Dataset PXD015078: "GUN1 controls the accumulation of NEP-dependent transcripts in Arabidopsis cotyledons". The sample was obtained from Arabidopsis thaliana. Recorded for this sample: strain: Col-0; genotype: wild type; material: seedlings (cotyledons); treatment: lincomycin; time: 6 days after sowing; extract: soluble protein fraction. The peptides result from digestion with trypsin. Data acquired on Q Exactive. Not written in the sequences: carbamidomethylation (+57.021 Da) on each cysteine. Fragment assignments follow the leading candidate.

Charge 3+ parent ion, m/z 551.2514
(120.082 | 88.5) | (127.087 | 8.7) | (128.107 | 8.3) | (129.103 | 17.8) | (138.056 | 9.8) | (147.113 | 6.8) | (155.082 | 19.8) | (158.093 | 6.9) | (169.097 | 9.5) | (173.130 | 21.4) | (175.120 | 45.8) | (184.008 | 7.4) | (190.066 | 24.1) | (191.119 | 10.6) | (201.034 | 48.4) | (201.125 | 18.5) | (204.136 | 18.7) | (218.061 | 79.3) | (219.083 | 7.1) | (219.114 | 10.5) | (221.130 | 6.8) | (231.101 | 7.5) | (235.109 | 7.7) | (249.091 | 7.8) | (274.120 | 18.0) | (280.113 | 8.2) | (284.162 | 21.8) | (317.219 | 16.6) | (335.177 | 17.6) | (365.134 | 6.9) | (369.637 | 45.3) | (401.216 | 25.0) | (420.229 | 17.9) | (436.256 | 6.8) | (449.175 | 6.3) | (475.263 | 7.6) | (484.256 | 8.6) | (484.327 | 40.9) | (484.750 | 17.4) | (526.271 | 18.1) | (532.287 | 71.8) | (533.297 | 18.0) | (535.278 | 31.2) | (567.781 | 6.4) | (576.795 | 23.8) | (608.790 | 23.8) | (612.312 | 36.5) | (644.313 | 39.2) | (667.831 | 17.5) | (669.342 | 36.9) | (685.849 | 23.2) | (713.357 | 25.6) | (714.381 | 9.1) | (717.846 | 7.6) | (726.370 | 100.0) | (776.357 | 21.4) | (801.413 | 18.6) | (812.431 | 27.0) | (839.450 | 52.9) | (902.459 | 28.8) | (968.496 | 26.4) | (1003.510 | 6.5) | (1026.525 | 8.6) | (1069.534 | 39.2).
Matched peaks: imm F = 120.082 | y1-NH3 = 158.093 | y1 = 175.120 | a2 = 190.066 | FA-CO internal = 191.119 | b2 = 218.061 | AM[Oxidation] internal = 219.083 | FA internal = 219.114 | TE internal = 231.101 | M[Oxidation]T internal = 249.091 | y6 2+ = 335.177 | b3 = 365.134 | y8 2+ = 420.229 | AM[Oxidation]TE internal = 449.175 | y4 = 475.263 | y9 2+ = 484.750 | y10-H2O 2+ = 526.271 | y5 = 532.287 | y10 2+ = 535.278 | y11-CH4SO 2+ = 576.795 | y11 2+ = 608.790 | y12-CH4SO 2+ = 612.312 | y12 2+ = 644.313 | y6 = 669.342 | y13-CH4SO 2+ = 685.849 | y13 2+ = 717.846 | y7 = 726.370 | y8 = 839.450 | y9 = 968.496 | y10 = 1069.534
First choice: GCFAM[Oxidation]TELGHGSNVR (0.99)
Modified residues: oxidation on M5 | Monoisotopic mass: 1650.7243 Da | Precursor error: +4.9 ppm | Explained intensity: 60% | Cleavages seen: 11 of 14 | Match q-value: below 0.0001 | Order not shown by the fragments: G1-C2, S12-V14